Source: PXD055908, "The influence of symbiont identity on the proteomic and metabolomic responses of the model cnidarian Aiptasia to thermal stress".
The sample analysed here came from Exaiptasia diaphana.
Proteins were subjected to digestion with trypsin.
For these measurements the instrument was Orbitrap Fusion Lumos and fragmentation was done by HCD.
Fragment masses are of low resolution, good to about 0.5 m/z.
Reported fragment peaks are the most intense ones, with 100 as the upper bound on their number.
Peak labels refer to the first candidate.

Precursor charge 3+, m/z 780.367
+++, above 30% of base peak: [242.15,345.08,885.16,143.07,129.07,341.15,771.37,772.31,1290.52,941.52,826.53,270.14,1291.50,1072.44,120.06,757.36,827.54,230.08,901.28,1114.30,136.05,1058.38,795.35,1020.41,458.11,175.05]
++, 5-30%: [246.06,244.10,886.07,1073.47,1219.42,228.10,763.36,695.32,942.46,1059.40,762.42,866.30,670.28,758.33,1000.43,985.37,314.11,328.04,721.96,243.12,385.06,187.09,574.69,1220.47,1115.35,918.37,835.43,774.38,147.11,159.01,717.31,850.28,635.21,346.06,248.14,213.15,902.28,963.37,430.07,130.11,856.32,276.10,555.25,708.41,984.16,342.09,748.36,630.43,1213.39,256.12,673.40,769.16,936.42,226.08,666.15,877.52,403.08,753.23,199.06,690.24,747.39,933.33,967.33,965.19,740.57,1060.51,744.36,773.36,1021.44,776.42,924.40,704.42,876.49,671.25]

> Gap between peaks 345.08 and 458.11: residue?
They sit 113.03 apart, and that matches leucine or isoleucine (L/I) (residue mass 113.08).

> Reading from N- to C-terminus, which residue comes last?
That is arginine (R).

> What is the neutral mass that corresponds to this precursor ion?
2338.079 Da = 3 × (m/z − 1.00728).

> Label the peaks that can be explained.
136.05 imm Y, 175.05 y1, 230.08 b2, 328.04 b3-NH3, 345.08 b3, 458.11 b4, 635.21 y4, 670.28 b6 or b12^2, 721.96 y11^2, 771.37 y12^2, 772.31 y5, 773.36 y5 13C, 774.38 p-H2O^3, 835.43 y13^2, 885.16 y14^2, 901.28 y6, 902.28 y6 13C, 941.52 y15^2, 1000.43 y7, 1114.30 y8, 1115.35 y8 13C

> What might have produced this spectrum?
{"DNDIIVQVNDVNVEHC(+57.02)YHR": "high"}

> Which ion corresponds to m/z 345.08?
m/z 345.08 is due to b3, that is, the first 3 residues (DND), charge 1+.

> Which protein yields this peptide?
Tight junction protein ZO-1-like (A0A913X555), residues 265 to 283.

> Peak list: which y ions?
y1, y4, y5, y6, y7, y8, y11, y12, y13, y14 and y15.